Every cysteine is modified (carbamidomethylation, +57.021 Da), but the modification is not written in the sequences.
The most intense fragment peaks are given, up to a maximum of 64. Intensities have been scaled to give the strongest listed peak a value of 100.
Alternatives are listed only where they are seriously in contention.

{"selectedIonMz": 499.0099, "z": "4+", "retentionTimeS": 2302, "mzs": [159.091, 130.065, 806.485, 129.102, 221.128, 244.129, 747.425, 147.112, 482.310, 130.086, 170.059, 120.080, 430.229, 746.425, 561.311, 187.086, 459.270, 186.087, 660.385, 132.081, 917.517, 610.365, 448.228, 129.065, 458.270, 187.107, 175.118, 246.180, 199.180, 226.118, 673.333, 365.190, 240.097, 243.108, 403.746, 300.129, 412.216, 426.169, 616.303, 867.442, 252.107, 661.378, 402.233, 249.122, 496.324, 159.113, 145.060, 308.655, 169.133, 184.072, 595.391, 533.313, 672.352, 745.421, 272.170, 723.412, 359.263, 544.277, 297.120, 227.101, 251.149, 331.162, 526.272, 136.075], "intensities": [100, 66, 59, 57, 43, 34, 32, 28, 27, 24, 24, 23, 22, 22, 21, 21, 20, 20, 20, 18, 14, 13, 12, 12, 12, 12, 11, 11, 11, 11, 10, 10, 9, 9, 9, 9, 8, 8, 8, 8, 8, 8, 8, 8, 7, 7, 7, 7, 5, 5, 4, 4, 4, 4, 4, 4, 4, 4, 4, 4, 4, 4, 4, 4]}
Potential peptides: {"KDSVWGSGGGQQPVNHLVK": "99%"}
Formula: C87H137N27O27
Monoisotopic mass: 1992.0177 Da
Precursor error: -3.6 ppm
Matched intensity: 51%
Protein match: Programmed cell death protein 4 (Pdcd4, Q61823)
Position in protein: 311-329
Organism: Mus musculus
Peak assignments:
129.10  y1-H2O
130.09  y1-NH3
147.11  y1
159.09  imm. W
226.12  b2-H2O
227.10  b2-NH3
243.11  internal GGQ
244.13  b2
246.18  y2
300.13  internal GGGQ
308.66  b5++
331.16  b3
359.26  y3
365.19  internal NHL
402.23  a4
403.75  y7++
412.22  b4-H2O
430.23  b4
448.23  internal PVNH
459.27  y8-NH3++
496.32  y4
561.31  internal PVNHL
610.37  y5
616.30  b5
673.33  b6
806.49  y7
917.52  y8-NH3

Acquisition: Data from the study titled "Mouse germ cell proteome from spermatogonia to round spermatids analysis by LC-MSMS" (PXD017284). Material from Mus musculus was analysed. The sample: material: male germ cells; fraction: fraction 4. Digestion of the proteins employed trypsin. Acquisition details: instrument Q Exactive HF, fragmentation HCD.